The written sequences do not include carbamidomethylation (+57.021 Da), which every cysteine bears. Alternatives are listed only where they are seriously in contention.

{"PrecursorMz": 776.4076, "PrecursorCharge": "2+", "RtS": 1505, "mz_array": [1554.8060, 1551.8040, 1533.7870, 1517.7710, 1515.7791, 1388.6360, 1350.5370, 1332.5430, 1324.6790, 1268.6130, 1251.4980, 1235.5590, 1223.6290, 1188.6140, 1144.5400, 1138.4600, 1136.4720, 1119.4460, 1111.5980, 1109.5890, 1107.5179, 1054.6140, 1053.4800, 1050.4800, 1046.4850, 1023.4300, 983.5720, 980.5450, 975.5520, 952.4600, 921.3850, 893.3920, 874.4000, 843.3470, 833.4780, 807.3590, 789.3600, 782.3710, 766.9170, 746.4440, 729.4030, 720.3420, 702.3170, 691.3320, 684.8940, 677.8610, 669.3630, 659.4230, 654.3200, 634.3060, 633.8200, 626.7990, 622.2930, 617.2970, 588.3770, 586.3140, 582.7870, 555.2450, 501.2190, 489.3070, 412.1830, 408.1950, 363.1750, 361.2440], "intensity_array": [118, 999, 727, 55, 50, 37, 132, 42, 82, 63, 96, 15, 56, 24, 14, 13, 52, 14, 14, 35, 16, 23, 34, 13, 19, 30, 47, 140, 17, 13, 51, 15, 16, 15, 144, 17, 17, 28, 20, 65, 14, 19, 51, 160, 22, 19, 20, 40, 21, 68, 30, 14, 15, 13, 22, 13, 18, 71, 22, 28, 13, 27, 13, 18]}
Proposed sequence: QVTNEFSSAVQITK
ID confidence: almost certain
Competing matches: nothing close
PTMs: none; Molecular formula: C67H110N18O24; Calculated mass: 1550.7940 Da; Precursor mass error: +4.3 ppm; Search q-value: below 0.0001; Observed mass: 1550.801 Da
Marked peaks: 1551.80 p | 833.48 y8 | 980.55 y9 | 1324.68 y12 | 555.25 b5-NH3 | 746.44 y7 | 1223.63 y11 | 702.32 b6-NH3 | 1109.59 y10 | 489.31 y4 | 588.38 y5 | 1046.49 b10-NH3 | 361.24 y3 | 893.39 b8

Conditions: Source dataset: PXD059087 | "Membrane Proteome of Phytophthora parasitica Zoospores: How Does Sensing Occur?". Sample source (organism): Phytophthora nicotianae. The sample: material: zoospore flagella membrane fraction; time: zoospore stage; medium: V8 liquid medium, then 2% water agar for 7 days, zoospores released in water; extract: membrane-enriched (Mem-PER), SDS-PAGE gel band in-gel tryptic digest. Enzyme: trypsin. Analysis was carried out on timsTOF Pro.